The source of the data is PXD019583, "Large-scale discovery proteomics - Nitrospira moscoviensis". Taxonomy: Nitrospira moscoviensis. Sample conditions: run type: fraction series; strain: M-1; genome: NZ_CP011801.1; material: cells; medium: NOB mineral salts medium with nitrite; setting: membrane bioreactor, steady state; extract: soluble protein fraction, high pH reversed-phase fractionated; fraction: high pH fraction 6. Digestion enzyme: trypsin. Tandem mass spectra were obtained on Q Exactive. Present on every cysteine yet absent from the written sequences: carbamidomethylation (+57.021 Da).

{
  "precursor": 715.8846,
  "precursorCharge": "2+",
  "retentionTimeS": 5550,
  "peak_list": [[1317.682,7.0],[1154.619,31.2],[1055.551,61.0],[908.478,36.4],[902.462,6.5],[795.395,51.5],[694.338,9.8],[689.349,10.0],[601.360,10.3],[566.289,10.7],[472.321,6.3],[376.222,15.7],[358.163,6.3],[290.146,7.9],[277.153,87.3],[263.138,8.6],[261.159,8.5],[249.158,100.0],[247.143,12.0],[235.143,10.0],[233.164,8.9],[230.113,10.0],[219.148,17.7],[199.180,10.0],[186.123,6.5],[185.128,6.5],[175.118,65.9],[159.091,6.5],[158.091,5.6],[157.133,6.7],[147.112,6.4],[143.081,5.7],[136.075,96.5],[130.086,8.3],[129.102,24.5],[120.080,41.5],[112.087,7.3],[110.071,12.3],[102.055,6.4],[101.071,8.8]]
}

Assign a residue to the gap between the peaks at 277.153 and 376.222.
A residue mass of 99.068, that of valine (V), matches the observed gap of 99.069.

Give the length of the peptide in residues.
11 residues long.

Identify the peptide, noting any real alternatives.
LYVFLTQYLDR (very strong, 99%)

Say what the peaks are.
y_1 +R 175.118, y_2 +D 290.146, y_4 +YL 566.289, y_6 +TQ 795.395, y_7 +L 908.478, y_8 +F 1055.551, y_9 +V 1154.619, y_10 +Y 1317.682, b_2 +LY 277.153, b_3 +V 376.222, y_1-NH3 158.091, a_2 249.158, internal VF-CO 219.148, internal TQ 230.113, internal FL-CO 233.164, internal YV-CO 235.143, internal VF 247.143, internal FL 261.159, internal YV 263.138, imm. Q 101.071, imm. R-NH3 112.087, imm. F 120.080, imm. Y 136.075

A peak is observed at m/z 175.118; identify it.
Peak m/z 175.118 -> y_1: the last residue (R), charge 1+.

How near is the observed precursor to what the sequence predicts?
From the calculated m/z, 715.8876, an error of -4.1 ppm follows.

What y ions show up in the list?
y1, y2, y4, y6, y7, y8, y9 and y10.

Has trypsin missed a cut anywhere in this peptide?
Missed sites: 0.